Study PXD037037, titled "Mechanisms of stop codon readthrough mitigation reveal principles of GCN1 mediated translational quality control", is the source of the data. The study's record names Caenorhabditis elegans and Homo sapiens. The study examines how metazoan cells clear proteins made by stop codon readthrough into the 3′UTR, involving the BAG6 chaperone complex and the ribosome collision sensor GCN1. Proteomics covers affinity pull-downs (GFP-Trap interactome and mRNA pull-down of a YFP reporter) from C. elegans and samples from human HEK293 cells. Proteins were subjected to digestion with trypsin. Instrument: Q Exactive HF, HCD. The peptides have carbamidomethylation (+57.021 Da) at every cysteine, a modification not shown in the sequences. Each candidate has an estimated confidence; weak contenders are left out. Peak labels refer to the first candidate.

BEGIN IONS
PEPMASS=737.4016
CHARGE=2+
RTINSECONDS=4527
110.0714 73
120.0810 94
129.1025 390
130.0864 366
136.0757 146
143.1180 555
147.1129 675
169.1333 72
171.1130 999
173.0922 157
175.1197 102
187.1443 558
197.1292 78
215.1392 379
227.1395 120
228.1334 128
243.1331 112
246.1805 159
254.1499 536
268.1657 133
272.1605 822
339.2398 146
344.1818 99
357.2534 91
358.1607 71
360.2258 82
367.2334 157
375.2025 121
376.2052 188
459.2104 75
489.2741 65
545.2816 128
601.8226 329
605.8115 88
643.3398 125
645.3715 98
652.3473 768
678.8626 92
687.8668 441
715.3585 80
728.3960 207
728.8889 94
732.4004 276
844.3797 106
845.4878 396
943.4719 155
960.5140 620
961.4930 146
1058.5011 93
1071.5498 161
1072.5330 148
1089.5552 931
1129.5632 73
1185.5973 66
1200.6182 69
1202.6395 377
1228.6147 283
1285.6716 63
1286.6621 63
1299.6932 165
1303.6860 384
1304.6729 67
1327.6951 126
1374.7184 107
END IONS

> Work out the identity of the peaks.
147.11 (y_1); 246.18 (y_2); 360.23 (y_3); 645.37 (y_5); 732.40 (y_6); 845.49 (y_7); 960.51 (y_8); 1089.56 (y_9); 545.28 (y_9(2+)); 1202.64 (y_10); 601.82 (y_10(2+)); 1303.69 (y_11); 652.35 (y_11(2+)); 1374.72 (y_12); 687.87 (y_12(2+)); 171.11 (b_2); 272.16 (b_3); 1228.61 (b_11); 1327.70 (b_12); 129.10 (y_1-18); 130.09 (y_1-17); 1071.55 (y_9-18); 1072.53 (y_9-17); 1285.67 (y_11-18); 1286.66 (y_11-17); 643.34 (y_11-18(2+)); 678.86 (y_12-18(2+)); 254.15 (b_3-18); 367.23 (b_4-18); 605.81 (b_11-18(2+)); 143.12 (a_2); 1200.62 (a_11); 1299.69 (a_12); 728.40 (precursor-18(2+)); 728.89 (precursor-17(2+)); 173.09 (internal AT); 187.14 (internal TL-28); 197.13 (internal TL-18); 215.14 (internal TL); 243.13 (internal LE); 344.18 (internal TLE); 358.16 (internal LED); 459.21 (internal TLED)

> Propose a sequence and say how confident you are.
#1 VATLEDLSRENVK (prob. 0.99)

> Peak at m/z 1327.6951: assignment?
The ion observed at m/z 1327.6951 is b_12. It represents the first 12 residues (VATLEDLSRENV), charge 1+.

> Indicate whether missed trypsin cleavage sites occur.
Number missed: 1, directly after R9.